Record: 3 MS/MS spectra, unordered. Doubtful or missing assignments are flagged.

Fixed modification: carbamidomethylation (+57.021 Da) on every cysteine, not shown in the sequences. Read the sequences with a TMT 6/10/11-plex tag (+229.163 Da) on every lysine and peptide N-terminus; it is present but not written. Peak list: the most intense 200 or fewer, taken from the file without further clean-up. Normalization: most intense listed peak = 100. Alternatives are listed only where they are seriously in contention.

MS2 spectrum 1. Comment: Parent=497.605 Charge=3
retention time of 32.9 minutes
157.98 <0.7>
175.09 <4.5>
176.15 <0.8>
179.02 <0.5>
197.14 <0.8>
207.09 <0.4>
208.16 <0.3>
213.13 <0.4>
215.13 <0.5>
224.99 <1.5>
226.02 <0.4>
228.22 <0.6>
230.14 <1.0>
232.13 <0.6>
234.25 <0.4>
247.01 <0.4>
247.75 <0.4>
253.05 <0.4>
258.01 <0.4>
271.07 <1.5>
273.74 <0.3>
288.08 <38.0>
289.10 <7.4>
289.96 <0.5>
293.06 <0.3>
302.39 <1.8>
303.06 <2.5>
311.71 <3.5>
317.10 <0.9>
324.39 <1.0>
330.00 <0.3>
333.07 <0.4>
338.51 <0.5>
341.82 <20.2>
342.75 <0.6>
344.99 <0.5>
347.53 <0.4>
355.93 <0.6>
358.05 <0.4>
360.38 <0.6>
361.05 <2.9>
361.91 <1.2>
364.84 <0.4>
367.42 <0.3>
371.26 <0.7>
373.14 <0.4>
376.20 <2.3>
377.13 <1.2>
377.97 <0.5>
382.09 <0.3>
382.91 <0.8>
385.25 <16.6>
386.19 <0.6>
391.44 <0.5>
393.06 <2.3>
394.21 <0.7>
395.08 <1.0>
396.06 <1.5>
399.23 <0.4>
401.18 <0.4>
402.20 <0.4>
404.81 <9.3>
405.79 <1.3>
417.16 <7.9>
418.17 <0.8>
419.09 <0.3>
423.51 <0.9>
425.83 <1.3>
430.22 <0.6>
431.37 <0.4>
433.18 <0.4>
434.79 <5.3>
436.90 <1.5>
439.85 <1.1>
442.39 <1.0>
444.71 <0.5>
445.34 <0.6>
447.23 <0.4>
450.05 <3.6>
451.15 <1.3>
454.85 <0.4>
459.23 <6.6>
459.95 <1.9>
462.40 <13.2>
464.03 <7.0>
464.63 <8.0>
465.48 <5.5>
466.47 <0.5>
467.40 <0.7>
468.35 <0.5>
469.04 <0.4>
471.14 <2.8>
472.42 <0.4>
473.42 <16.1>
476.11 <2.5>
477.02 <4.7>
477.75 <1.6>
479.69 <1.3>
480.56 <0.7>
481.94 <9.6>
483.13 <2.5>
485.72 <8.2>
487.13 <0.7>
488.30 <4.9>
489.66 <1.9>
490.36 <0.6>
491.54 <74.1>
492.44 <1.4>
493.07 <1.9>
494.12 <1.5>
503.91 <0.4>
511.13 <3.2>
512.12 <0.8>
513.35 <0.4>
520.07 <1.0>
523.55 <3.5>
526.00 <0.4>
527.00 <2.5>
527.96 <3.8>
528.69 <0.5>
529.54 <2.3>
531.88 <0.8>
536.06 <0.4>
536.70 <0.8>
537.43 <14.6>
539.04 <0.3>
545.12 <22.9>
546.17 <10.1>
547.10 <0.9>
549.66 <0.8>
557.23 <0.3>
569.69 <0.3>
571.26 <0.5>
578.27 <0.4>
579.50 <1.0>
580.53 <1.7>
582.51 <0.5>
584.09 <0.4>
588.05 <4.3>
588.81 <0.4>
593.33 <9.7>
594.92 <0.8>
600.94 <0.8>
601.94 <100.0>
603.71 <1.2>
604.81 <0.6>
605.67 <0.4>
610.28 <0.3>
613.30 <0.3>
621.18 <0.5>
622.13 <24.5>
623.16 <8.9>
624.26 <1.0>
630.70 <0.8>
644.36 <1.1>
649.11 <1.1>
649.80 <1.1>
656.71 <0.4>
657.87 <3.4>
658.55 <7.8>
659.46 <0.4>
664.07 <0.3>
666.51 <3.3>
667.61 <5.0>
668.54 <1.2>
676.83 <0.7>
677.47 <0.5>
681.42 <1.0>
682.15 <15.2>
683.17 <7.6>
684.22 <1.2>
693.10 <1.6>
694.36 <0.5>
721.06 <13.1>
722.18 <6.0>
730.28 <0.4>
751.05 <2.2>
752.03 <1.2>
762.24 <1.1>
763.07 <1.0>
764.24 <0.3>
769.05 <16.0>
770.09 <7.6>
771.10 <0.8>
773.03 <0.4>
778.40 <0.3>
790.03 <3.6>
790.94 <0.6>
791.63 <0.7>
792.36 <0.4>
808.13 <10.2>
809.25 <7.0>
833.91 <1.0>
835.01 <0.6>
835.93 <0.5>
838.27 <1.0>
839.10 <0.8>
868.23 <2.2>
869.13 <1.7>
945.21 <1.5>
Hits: {"YTQVSHQELR isolated at M+1": "99%"}
Molecular formula: C62[13C]4H105N18[15N]O20 | Theoretical neutral mass: 1488.7888 Da | Protein match: Glycerophosphodiester phosphodiesterase domain-containing protein 5 (Gdpd5, Q640M6) | Species: Mus musculus | Measured neutral mass: 1489.793 Da (M+1 peak)
Ions assigned: 175.09 (y1), 288.08 (y2), 341.82 (y5++), 385.25 (y6++), 393.06 (b1), 394.21 (b1 M+1), 404.81 (b5++), 417.16 (y3), 418.17 (y3 M+1), 434.79 (y7++), 473.42 (b6++), 476.11 (b2-H2O), 537.43 (b7++), 545.12 (y4), 546.17 (y4 M+1), 601.94 (b8++), 622.13 (b3), 623.16 (b3 M+1), 682.15 (y5), 683.17 (y5 M+1), 721.06 (b4), 722.18 (b4 M+1), 769.05 (y6), 770.09 (y6 M+1), 808.13 (b5), 868.23 (y7)

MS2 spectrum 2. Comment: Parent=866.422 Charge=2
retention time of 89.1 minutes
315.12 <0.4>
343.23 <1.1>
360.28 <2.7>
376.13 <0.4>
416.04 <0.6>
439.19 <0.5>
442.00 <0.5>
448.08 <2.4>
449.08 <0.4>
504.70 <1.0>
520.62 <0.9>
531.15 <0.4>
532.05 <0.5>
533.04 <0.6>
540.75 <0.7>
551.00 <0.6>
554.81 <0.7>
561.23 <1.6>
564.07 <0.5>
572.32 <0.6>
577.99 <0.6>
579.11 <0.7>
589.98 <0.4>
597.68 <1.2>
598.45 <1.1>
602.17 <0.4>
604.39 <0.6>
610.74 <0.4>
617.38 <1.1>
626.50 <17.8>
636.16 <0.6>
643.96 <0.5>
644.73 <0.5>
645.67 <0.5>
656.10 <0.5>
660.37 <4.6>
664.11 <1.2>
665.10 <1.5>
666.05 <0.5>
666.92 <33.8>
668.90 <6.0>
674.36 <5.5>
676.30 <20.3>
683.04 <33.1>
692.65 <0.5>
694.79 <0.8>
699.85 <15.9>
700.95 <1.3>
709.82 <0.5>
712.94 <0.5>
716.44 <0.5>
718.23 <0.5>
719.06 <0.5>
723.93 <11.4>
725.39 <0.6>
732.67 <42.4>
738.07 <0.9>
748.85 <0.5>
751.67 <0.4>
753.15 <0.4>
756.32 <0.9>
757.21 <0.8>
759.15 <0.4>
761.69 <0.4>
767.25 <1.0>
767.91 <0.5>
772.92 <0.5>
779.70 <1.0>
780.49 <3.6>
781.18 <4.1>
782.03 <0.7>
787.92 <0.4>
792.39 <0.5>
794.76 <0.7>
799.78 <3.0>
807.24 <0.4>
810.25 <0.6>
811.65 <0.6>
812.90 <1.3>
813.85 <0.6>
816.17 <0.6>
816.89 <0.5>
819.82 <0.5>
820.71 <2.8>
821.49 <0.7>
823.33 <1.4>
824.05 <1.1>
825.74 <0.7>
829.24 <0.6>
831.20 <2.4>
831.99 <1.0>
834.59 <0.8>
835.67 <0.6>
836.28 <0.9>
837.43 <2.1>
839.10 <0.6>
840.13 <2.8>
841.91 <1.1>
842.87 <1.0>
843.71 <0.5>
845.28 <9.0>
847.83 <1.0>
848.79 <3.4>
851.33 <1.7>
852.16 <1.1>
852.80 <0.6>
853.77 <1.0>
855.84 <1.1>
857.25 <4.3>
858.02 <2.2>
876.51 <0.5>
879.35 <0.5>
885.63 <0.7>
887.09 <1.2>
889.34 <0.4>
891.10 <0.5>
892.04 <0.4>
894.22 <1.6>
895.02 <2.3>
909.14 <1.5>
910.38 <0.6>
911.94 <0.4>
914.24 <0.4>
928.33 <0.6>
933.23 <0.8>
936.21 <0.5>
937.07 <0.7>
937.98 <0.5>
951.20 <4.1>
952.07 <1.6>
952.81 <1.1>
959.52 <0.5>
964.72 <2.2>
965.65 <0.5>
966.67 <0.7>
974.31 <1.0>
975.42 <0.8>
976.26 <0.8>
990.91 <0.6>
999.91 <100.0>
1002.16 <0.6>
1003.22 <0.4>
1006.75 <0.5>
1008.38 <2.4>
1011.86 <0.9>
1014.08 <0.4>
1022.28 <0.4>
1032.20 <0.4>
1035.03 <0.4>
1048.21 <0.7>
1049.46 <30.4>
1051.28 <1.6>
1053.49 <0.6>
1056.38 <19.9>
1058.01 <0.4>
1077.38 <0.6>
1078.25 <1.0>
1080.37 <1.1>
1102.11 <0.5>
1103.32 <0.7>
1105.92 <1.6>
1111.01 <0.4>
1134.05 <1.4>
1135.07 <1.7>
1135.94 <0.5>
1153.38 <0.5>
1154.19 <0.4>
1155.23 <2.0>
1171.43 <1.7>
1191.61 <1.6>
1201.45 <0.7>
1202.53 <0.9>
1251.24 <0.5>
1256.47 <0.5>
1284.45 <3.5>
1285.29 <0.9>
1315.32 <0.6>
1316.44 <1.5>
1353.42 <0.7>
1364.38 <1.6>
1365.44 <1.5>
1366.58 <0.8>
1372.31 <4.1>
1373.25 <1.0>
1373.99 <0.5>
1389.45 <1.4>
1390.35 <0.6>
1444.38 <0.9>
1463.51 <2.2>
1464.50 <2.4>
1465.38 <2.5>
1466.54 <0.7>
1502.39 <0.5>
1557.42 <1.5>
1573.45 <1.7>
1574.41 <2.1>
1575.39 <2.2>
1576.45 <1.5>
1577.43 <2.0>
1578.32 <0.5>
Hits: {"LW(diox)DFQGFECIR": "40%"}
Measured neutral mass: 1730.829 Da
Ions assigned: 448.08 (y3), 449.08 (y3 M+1), 676.30 (b3), 723.93 (y5), 781.18 (y6), 782.03 (y6 M+1), 857.25 (precursor-H2O++), 951.20 (b5), 952.07 (b5 M+1), 1008.38 (b6), 1056.38 (y8), 1155.23 (b7), 1284.45 (b8), 1285.29 (b8 M+1), 1372.31 (y10-NH3), 1373.25 (y10-NH3 M+1)

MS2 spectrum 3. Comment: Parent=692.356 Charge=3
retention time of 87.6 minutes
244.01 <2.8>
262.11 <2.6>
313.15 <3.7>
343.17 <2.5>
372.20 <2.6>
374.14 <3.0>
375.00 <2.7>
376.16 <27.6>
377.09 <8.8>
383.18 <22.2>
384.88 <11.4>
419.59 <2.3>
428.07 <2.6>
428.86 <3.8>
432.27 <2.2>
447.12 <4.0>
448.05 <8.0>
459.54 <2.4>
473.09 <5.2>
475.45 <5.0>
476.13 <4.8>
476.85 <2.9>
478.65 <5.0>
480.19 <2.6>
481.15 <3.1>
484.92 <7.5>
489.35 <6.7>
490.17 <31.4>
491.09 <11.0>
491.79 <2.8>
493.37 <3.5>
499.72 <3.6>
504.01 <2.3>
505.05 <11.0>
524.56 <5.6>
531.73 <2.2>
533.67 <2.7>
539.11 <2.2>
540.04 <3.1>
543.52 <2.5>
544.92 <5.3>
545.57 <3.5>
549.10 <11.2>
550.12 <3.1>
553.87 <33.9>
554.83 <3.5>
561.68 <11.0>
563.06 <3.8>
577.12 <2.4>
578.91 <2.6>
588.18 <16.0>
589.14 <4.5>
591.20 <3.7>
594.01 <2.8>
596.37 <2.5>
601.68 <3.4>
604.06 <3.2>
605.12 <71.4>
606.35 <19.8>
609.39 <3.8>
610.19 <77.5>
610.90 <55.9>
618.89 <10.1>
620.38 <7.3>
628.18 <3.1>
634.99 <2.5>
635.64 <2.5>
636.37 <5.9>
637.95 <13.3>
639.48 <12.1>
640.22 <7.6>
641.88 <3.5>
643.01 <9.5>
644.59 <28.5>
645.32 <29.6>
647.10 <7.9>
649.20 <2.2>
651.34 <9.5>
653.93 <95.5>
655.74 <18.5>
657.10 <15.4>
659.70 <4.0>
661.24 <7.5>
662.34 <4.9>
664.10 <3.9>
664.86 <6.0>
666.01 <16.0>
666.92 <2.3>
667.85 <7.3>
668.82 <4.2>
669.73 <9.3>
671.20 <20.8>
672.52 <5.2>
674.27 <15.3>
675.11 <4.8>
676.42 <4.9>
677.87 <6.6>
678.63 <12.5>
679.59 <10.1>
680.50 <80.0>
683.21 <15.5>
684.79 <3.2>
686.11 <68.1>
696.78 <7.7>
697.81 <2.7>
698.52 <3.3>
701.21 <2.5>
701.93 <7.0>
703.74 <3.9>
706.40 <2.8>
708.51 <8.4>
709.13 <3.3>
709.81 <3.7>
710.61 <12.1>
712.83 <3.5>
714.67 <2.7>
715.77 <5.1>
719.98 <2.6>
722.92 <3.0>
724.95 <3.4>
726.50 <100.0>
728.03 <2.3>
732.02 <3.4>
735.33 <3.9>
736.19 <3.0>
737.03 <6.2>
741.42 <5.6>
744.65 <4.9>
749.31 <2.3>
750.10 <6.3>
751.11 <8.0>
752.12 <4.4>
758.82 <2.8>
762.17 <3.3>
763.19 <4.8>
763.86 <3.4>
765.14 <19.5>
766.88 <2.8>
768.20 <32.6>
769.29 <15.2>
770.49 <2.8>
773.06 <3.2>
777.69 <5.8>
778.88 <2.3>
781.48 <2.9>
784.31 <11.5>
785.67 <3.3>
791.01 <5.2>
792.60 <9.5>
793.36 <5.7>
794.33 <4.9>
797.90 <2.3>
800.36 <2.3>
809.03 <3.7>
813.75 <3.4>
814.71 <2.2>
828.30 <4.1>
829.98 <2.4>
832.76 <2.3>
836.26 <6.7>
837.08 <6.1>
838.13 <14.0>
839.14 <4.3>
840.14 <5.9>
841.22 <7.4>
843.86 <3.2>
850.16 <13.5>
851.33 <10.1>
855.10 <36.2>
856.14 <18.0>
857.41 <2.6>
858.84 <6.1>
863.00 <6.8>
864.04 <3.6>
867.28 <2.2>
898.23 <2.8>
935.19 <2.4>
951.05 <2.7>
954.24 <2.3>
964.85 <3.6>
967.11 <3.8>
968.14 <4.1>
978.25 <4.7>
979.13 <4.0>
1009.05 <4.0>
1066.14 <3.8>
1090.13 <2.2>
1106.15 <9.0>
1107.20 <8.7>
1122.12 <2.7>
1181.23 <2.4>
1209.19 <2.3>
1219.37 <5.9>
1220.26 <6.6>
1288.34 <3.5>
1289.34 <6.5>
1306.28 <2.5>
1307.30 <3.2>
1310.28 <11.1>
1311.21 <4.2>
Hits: {"NYENLDQLSYDNK isolated at M+1": "99%"}
Molecular formula: C85[13C]8H142N20[15N]2O31 | Theoretical neutral mass: 2073.0420 Da | Protein match: Glutamate receptor (Grin1, A2AI21) | Species: Mus musculus | Measured neutral mass: 2074.046 Da (M+1 peak)
Ions assigned: 376.16 (y1), 377.09 (y1 M+1), 384.88 (y4++), 490.17 (y2), 491.09 (y2 M+1), 549.10 (y7++), 553.87 (b7++), 588.18 (y3-NH3), 589.14 (y3-NH3 M+1), 605.12 (y3), 610.19 (b8++), 653.93 (b9++), 686.11 (precursor-H2O+++), 726.50 (b10-H2O++), 768.20 (y4), 769.29 (y4 M+1), 784.31 (y11++), 792.60 (b11++), 850.16 (b12++), 855.10 (y5), 856.14 (y5 M+1), 978.25 (b6), 1219.37 (b8)

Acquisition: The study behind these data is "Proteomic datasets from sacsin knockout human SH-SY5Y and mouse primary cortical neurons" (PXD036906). Source species: Mus musculus. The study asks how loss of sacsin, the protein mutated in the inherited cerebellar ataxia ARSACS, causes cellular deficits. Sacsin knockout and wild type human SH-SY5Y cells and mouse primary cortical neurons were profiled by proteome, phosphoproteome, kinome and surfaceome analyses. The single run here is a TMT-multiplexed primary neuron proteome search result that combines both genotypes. Digestion enzyme: trypsin. Fragmented by CID. The fragment scans are low resolution (about ±0.5 m/z).